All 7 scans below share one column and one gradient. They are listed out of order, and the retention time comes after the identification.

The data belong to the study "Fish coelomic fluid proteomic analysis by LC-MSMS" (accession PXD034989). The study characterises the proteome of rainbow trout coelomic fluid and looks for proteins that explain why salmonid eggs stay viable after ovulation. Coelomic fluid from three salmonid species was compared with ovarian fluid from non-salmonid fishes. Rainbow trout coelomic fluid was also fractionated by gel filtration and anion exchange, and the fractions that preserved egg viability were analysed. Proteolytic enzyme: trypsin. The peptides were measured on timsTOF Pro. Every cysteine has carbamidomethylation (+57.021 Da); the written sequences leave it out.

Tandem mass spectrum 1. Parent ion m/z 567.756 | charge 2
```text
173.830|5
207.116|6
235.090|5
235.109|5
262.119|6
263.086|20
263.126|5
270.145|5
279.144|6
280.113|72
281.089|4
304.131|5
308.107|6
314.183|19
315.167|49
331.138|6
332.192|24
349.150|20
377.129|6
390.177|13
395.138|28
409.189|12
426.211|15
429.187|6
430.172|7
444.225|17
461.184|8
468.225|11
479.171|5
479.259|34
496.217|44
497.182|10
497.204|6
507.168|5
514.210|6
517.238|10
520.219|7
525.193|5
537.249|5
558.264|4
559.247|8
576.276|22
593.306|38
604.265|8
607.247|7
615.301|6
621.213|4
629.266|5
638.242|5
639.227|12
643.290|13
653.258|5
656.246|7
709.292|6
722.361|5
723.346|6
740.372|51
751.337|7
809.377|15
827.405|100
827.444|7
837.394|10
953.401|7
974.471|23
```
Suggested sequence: CFSFNFQGK
Assignment confidence: 99%
Next best: none found
Fragment annotation:
235.109	int(FS)
262.119	int(FN)
280.113	a2
308.107	b2
314.183	y3-H2O
315.167	y3-NH3
331.138	int(SFN-H2O)
332.192	y3
349.150	int(SFN)
377.129	b3-H2O
390.177	int(NFQ)
395.138	b3
409.189	int(FNF)
479.259	y4
496.217	int(FSFN)
537.249	int(FNFQ)
559.247	p-NH3 2+
576.276	y5-NH3
593.306	y5
638.242	b5-H2O
639.227	b5-NH3
656.246	b5
723.346	y6-NH3
740.372	y6
827.405	y7
974.471	y8
Eluted at 54.2 min

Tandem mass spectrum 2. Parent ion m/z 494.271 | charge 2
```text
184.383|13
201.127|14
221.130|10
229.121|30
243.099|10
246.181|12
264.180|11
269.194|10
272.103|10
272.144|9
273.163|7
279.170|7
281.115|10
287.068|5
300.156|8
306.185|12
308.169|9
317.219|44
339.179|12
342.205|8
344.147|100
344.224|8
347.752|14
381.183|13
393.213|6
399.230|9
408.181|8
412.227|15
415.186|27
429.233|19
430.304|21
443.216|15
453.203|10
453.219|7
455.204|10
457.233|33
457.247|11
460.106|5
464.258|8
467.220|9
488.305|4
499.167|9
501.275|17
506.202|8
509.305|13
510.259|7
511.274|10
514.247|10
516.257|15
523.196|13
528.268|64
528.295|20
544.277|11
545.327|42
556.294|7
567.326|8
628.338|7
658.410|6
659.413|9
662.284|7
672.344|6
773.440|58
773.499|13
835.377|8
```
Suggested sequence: DVDLDLAVK
Assignment confidence: 99%
Next best: none found
Fragment annotation:
246.181	y2
273.163	y5 2+
300.156	int(DLA)
317.219	y3
342.205	int(LDL)
344.147	int(DLD)
430.304	y4
443.216	b4
457.233	int(DLDL)
528.295	y5-NH3
545.327	y5
658.410	y6
773.440	y7
Eluted at 56.2 min

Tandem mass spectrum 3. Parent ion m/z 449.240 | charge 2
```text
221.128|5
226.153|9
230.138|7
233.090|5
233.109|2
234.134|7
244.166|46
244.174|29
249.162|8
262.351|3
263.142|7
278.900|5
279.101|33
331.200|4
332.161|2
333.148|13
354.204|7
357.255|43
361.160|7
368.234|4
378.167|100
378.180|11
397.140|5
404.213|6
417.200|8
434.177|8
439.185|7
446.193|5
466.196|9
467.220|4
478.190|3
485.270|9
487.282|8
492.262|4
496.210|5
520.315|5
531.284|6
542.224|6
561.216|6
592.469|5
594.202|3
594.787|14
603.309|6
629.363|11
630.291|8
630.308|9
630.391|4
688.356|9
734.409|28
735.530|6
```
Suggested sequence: YDVYIPK
Assignment confidence: 99%
Next best: none found
Fragment annotation:
244.166	y2
263.142	int(VY)
279.101	b2
357.255	y3
378.167	b3
520.315	y4
734.409	y6
Eluted at 41.3 min

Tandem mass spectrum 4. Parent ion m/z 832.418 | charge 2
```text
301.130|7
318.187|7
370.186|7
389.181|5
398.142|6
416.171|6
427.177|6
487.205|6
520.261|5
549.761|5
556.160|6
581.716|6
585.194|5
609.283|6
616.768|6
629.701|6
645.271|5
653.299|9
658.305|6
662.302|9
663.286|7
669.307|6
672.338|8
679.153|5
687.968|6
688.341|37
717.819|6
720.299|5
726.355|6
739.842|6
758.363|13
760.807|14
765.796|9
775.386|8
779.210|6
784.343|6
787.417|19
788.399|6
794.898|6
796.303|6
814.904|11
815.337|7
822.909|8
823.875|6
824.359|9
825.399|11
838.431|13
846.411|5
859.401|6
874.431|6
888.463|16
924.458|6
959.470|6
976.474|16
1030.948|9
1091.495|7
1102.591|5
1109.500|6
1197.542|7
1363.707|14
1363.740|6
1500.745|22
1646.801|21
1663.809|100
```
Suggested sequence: YHNFTITVPANQMK
Assignment confidence: 99%
Next best: none found
Fragment annotation:
301.130	b2
389.181	y3-NH3
398.142	b3-NH3
520.261	y4
645.271	b5-H2O
663.286	b5
688.341	y6
758.363	b6-H2O
787.417	y7
859.401	b7-H2O
888.463	y8
959.470	b8-NH3
976.474	b8
1102.591	y10
1363.707	y12
1500.745	y13
Eluted at 48.6 min

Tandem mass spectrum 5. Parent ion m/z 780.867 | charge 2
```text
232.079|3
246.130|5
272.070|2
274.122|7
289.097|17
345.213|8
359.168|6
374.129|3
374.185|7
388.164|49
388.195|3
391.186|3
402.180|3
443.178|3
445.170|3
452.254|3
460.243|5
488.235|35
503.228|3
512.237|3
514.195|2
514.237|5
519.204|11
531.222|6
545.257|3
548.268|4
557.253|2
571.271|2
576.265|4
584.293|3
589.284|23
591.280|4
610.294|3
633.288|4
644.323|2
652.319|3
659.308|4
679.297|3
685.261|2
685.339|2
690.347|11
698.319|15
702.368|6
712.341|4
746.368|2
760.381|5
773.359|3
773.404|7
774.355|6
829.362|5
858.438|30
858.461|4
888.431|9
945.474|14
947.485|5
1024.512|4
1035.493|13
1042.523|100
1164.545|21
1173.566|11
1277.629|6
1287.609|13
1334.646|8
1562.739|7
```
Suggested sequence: CLNMPSPAVMDPTK
Assignment confidence: 99%
Next best: none found
Fragment annotation:
246.130	a2
274.122	b2
345.213	y3
388.164	b3
452.254	int(PSPAV)
460.243	y4
519.204	b4
591.280	y5
690.347	y6
858.438	y8
945.474	y9
1024.512	y10-H2O
1042.523	y10
1173.566	y11
1287.609	y12
Eluted at 60.7 min

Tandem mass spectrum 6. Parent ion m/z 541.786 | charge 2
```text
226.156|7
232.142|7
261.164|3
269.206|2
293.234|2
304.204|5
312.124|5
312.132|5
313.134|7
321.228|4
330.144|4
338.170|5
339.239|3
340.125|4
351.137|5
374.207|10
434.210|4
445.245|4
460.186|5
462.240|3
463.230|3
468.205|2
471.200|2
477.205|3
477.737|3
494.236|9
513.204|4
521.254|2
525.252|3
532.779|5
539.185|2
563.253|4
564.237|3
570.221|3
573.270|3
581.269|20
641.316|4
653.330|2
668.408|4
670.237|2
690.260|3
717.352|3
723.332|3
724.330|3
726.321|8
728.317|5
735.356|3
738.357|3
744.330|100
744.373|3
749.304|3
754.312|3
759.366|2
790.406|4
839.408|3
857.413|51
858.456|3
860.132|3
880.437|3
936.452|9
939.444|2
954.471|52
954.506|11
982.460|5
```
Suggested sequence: KPIYSFDGR
Assignment confidence: 99%
Next best: none found
Fragment annotation:
226.156	b2
232.142	y2
321.228	b3-H2O
330.144	y3-NH3
339.239	b3
374.207	int(PIY)
477.205	y4-NH3
477.737	y8 2+
494.236	y4
532.779	p-H2O 2+
563.253	y5-H2O
564.237	y5-NH3
581.269	y5
723.332	int(PIYSFD)
726.321	y6-H2O
744.330	y6
839.408	y7-H2O
857.413	y7
936.452	y8-H2O
954.471	y8
Eluted at 25.5 min

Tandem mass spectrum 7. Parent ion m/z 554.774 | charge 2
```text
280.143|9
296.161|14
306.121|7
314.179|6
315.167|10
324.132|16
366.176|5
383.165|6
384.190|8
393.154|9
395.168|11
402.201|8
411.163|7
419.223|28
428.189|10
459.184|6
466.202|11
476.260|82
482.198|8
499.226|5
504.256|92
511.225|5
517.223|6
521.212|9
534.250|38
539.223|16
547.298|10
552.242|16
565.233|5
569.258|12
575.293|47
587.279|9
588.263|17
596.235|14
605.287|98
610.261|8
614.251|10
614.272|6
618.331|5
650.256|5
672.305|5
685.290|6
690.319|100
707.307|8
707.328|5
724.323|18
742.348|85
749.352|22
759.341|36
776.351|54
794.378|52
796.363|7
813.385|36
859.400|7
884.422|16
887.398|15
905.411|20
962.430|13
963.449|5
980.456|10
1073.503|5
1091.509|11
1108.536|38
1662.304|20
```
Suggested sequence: (pyro)-QLAAHADSQGK
Assignment confidence: 99%
Next best: none found
Fragment annotation:
296.161	b3
315.167	y3-NH3
324.132	int(HAD)
395.168	int(AHAD)
402.201	y4-NH3
411.163	int(HADS)
419.223	y4
476.260	a5
504.256	b5
517.223	y5-NH3
534.250	y5
547.298	a6
575.293	b6
587.279	y6-H2O
588.263	y6-NH3
605.287	y6
672.305	b7-H2O
690.319	b7
742.348	y7
759.341	b8-H2O
796.363	y8-NH3
813.385	y8
884.422	y9
887.398	b9-H2O
905.411	b9
962.430	b10
1108.536	p
Eluted at 10.3 min